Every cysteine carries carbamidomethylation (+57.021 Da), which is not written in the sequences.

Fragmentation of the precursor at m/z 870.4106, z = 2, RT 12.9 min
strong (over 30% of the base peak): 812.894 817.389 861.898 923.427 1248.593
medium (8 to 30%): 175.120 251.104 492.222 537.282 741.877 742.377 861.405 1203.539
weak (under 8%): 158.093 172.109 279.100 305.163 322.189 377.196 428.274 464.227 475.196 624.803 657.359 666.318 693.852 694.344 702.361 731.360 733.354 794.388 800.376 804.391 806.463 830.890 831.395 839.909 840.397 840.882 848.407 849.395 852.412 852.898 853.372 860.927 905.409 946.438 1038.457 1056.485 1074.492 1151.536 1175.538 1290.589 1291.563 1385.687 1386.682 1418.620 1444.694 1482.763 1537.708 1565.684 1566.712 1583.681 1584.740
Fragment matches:
158.093: y1-NH3+
175.120: y1+
251.104: a2+
279.100: b2+
305.163: y2-NH3+
322.189: y2+
377.196: int YGR
464.227: a4+
475.196: b4-NH3+
492.222: b4+
537.282: y4+
624.803: y10++
666.318: y5+
693.852: y11-H2O++
694.344: y11-NH3++
702.361: b6+
731.360: y12++
794.388: y6+
804.391: y13-NH3++
812.894: y13++
817.389: b7+
861.405: precursor-H2O++
861.898: precursor-NH3++
905.409: y7-H2O+
923.427: y7+
946.438: b8+
1038.457: y8+
1056.485: b9-H2O+
1074.492: b9+
1151.536: y9+
1175.538: a10+
1203.539: b10+
1248.593: y10+
1386.682: y11-H2O+
1418.620: b12+
1444.694: y12-NH3+
1537.708: a13+
1565.684: b13+
Candidate: DYGRPLDEQESQFR [firm, 99%]
Modified residues: none; Explained intensity: 82%; Bond coverage: 11 of 13; Protein match: YLP motif-containing protein 1 (YLPM1, P49750); Observed mass: 1738.807 Da; Order taken from the database: G3-R4, S11-Q12

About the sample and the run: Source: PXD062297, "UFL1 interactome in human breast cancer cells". The sample comes from Homo sapiens. Sample conditions: strain: MDA-MB-231; material: cells; genotype: stable expression of Flag-UFL1; treatment: MG132; anti-Flag pull-down of Flag-UFL1; time: 6 h MG132; extract: anti-Flag immunoprecipitate, in-gel tryptic digest. Cleaved with trypsin. Instrument = Q Exactive; fragmentation = HCD.